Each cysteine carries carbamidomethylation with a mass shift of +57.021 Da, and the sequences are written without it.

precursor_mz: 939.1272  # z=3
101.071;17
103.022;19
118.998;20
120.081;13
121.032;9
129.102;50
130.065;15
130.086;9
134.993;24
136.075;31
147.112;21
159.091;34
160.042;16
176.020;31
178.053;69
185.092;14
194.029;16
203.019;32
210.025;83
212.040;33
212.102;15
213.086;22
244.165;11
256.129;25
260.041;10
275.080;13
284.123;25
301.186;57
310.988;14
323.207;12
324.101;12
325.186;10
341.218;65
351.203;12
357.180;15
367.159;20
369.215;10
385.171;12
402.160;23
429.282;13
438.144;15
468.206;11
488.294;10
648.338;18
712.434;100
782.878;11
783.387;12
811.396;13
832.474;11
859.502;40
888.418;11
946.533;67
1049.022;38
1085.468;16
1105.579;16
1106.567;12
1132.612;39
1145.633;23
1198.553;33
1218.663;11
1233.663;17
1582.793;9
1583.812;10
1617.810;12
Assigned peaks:
| m/z | ion |
|---|---|
| 147.112 | y1 +K |
| 712.434 | y7 |
| 859.502 | y8 +F |
| 946.533 | y9 +S |
| 1132.612 | y10 +W |
| 1233.663 | y11 +T |
| 1617.810 | y15 |
| 648.338 | b5 |
| 811.396 | b6 +Y |
| 1085.468 | b8 +CN |
| 1198.553 | b9 +I |
| 129.102 | y1-H2O |
| 130.086 | y1-NH3 |
| 284.123 | int. PDA |
| 325.186 | int. NIP |
| 385.171 | int. PDAT |
| 438.144 | int. YCN |
| 101.071 | immonium Q |
| 120.081 | immonium F |
| 136.075 | immonium Y |
| 159.091 | immonium W |
Peptide matches:
1. YKQEVYCNIPDATTWSFPNGALIK (fairly confident, 90%)
Modifications: only the fixed ones; Molecular formula: C129H191N31O38S; Precursor mass error: -3.2 ppm; Organism: Mus musculus; Residues the ladder does not order: Y1-V5, C7-N8, P10-T13, P18-I23

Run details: Sample species: Mus musculus. Testis lysate in 1% Triton X-100; co-IP with anti-TSSK2 or mouse IgG on Protein G Dynabeads; on-bead digestion; nano-LC C18 40 min gradient; Q Exactive HF DDA top-10 HCD; Mascot/Proteome Discoverer search. Recorded for this sample: strain: C57BL/6; material: testis lysate; treatment: anti-TSSK2 immunoprecipitation; extract: co-immunoprecipitation on Protein G beads. The proteins had been digested by trypsin. Fragment spectra were generated by HCD and measured on Q Exactive HF.